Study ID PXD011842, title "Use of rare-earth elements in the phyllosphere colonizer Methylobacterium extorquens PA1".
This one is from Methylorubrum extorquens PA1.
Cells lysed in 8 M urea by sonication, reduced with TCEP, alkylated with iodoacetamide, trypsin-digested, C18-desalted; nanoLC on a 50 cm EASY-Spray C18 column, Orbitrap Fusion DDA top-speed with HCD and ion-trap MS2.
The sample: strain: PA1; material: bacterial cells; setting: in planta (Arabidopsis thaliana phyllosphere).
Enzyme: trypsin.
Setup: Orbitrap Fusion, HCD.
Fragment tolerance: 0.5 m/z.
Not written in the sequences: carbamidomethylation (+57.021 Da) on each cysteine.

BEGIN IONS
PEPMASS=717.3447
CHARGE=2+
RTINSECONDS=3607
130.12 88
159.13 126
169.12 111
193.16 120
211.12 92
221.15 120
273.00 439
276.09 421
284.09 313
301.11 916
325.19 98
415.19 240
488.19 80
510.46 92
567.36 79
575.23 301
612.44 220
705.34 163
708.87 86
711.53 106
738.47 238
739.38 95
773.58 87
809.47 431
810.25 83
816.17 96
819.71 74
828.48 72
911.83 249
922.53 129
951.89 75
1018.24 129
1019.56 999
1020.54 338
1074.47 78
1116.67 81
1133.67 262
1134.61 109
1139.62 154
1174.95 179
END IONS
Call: NWNPIAYSPDTR
Confidence: 99%
Mods: none
Calculated monoisotopic mass: 1432.6735 Da
Cleavages seen: 8 of 11
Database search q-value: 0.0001
Residues whose order the peaks leave open: N1-W2, P9-D10, T11-R12
Matched peaks:
- 159.13: imm(W)
- 273.00: a2
- 276.09: y2
- 284.09: b2-NH3
- 301.11: b2
- 415.19: b3
- 488.19: y4
- 510.46: y9^2
- 567.36: y10^2
- 575.23: y5
- 738.47: y6
- 739.38: y6 M+1
- 809.47: y7
- 922.53: y8
- 1019.56: y9
- 1020.54: y9 M+1
- 1133.67: y10
- 1134.61: y10 M+1